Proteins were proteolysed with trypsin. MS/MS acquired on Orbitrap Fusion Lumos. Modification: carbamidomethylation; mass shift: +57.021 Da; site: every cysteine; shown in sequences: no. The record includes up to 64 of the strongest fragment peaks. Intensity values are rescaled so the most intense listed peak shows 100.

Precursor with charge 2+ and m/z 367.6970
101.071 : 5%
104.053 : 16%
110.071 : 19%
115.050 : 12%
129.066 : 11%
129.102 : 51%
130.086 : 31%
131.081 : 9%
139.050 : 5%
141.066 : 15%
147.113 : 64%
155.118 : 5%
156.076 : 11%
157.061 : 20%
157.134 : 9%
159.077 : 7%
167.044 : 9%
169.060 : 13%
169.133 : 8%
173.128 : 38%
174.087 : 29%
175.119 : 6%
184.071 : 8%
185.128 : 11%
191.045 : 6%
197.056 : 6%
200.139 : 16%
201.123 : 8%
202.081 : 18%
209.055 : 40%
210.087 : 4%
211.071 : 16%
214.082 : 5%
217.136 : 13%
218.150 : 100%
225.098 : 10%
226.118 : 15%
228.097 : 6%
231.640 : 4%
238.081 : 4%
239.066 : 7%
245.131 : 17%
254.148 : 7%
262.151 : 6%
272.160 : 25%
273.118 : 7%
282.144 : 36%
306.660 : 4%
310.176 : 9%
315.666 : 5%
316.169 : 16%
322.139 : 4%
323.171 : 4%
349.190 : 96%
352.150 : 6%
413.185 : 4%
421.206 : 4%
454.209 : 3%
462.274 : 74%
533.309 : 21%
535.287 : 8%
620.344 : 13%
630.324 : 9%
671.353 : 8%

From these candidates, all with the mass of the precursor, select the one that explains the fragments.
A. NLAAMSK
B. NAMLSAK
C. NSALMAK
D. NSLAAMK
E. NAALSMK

C, that is, NSALMAK. b and y ions with a match: 2 for A, 3 for B, 9 for C, 5 for D and 2 for E.

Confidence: very strong
Assigned peaks:
- Imm-M, 104.053
- y1-H2O, 129.102
- y1-NH3, 130.086
- SA-CO internal, 131.081
- SA-H2O internal, 141.066
- y1, 147.113
- AL-CO internal, 157.134
- SA internal, 159.077
- a2, 174.087
- b2-H2O, 184.071
- AL internal, 185.128
- y2-H2O, 200.139
- y2-NH3, 201.123
- b2, 202.081
- LM-CO internal, 217.136
- y2, 218.150
- y4^2, 231.640
- LM internal, 245.131
- SAL-H2O internal, 254.148
- SAL internal, 272.160
- b3, 273.118
- ALM internal, 316.169
- y3, 349.190
- y4, 462.274
- y5, 533.309
- y6, 620.344